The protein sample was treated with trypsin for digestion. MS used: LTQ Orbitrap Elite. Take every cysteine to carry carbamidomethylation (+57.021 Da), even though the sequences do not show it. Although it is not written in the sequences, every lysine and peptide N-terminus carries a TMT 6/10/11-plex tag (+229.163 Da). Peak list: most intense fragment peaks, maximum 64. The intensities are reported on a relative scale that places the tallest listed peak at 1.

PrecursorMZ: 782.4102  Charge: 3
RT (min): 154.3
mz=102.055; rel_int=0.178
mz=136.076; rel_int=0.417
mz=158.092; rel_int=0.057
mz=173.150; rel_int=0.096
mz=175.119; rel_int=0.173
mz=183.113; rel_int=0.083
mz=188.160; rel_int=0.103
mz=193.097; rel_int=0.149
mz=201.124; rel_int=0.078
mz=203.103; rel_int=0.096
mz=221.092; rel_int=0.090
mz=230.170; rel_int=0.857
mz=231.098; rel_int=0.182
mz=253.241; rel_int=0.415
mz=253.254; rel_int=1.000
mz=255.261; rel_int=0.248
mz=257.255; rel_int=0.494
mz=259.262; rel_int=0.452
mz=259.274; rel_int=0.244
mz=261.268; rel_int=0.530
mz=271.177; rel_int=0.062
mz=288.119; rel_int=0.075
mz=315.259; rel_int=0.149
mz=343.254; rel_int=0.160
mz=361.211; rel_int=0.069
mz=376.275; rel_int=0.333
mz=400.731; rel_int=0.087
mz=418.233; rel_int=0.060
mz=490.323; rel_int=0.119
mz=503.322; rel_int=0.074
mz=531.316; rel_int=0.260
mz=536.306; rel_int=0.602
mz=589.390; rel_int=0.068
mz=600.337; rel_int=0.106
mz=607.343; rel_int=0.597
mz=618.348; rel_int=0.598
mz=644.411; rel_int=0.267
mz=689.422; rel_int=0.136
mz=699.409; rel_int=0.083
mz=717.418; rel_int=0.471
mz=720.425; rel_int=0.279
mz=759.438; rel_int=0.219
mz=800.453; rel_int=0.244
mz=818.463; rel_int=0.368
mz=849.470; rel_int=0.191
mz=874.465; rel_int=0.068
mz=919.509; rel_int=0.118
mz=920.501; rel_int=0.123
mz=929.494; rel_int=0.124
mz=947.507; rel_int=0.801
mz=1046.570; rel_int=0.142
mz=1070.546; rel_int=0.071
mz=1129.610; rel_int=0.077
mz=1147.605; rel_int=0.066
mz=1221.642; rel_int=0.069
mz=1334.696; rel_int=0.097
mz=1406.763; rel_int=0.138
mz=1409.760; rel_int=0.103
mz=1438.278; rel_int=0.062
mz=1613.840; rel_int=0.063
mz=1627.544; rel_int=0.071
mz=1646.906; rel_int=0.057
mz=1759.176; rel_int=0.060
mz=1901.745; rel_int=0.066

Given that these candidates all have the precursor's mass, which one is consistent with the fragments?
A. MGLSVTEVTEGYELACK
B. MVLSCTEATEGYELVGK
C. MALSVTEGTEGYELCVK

A, MGLSVTEVTEGYELACK.

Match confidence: almost certain, 99%
Peak labels: 102.06 imm(E), 136.08 imm(Y), 183.11 LS-18 internal, 193.10 GY-28 internal, 201.12 LS internal, 203.10 TE-28 internal, 221.09 GY internal, 230.17 cleaved tag, 231.10 TE internal, 288.12 TEG internal, 361.21 b1, 376.28 y1, 418.23 b2, 503.32 a3, 531.32 b3, 536.31 y2, 600.34 b4-18, 607.34 y3, 618.35 b4, 689.42 a5, 699.41 b5-18, 717.42 b5, 720.43 y4, 800.45 b6-18, 818.46 b6, 849.47 y5, 919.51 a7, 929.49 b7-18, 947.51 b7, 1046.57 b8, 1129.61 b9-18